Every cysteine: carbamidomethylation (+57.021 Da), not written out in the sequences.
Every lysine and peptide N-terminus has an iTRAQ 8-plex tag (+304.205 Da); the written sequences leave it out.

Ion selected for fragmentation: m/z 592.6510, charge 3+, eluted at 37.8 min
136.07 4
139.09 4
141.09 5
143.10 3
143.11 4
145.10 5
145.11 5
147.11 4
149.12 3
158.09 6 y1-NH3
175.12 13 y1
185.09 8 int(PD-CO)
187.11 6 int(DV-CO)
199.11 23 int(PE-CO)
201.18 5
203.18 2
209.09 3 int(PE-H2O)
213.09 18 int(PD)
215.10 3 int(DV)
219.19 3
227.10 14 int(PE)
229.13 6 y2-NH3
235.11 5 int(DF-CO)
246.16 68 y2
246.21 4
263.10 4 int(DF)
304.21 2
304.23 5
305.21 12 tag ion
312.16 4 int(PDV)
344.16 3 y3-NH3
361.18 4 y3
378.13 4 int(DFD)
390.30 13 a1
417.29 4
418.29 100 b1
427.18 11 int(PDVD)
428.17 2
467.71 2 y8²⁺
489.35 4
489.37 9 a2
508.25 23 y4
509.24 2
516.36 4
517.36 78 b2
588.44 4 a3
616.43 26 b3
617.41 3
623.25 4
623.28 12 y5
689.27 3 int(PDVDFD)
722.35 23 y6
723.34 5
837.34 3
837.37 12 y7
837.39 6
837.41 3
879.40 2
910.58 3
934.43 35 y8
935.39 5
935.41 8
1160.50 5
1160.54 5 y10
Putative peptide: LVVPEPDVDFDAR (99%)
Modifications: only the fixed ones | Elemental formula: C73[13C]7H126N19[15N]O25 | Calculated mass: 1774.9408 Da | Bond coverage: 11 of 12 | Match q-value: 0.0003 | From protein: Elastin microfibril interfacer 2 (EMILIN2, A0ABI7WCQ9) | Location: 439-451 | Protein's organism: Felis catus | Observed mass: 1774.931 Da | Order not shown by the fragments: P4-E5

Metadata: The analysed material came from Felis catus. Experimental condition: time: 7 days post-infection. Peptides were produced with trypsin as the protease. Run on TripleTOF 5600.